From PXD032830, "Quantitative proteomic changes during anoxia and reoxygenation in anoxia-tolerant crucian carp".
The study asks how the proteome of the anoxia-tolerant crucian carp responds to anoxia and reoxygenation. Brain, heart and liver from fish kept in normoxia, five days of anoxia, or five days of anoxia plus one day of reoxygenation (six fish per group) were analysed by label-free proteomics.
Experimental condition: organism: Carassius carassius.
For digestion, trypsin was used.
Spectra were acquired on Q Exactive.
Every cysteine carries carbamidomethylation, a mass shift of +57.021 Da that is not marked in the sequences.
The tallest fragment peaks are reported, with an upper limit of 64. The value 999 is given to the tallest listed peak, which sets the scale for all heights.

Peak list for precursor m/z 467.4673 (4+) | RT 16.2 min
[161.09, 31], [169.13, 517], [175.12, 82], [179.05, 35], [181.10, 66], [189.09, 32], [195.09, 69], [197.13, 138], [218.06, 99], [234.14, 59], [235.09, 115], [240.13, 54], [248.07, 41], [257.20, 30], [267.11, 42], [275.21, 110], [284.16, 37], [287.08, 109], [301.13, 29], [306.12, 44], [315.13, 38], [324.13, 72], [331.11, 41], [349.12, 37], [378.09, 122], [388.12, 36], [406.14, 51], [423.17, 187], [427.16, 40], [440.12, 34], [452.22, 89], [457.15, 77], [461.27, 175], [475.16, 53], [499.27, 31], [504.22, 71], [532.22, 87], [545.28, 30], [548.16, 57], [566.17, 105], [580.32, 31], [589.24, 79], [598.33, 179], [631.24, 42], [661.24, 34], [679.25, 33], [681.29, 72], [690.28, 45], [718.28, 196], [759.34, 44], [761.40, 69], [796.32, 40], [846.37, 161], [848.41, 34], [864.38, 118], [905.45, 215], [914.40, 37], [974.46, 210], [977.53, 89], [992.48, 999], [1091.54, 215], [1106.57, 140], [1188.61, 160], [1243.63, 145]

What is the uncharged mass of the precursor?
Multiplying (m/z − 1.00728) by 4 gives a neutral mass of 1865.840 Da.

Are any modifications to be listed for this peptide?
No.

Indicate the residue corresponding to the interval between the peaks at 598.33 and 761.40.
The gap equals 163.07 and corresponds to tyrosine (Y), which has a residue mass of 163.06.

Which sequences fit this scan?
TSCGCLPVSGSYHGEKK [99%]

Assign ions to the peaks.
a2 at 161.09; int. PV-CO at 169.13; b2 at 189.09; int. HG at 195.09; int. PV at 197.13; int. CG at 218.06; int. SC at 248.07; y2-H2O at 257.20; y2 at 275.21; int. PVS at 284.16; int. YH at 301.13; int. HGE-H2O at 306.12; int. HGE at 324.13; b3-H2O at 331.11; b3 at 349.12; int. CGC at 378.09; b4 at 406.14; int. HGEK at 452.22; y4 at 461.27; b5-H2O at 548.16; b5 at 566.17; y5-H2O at 580.32; y5 at 598.33; b6-H2O at 661.24; b6 at 679.25; y6 at 761.40; y8 at 905.45; y9-H2O at 974.46; y9 at 992.48; y10 at 1091.54; y11 at 1188.61

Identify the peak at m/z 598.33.
The peak at m/z 598.33 is y5: the last 5 residues (HGEKK), charge 1+.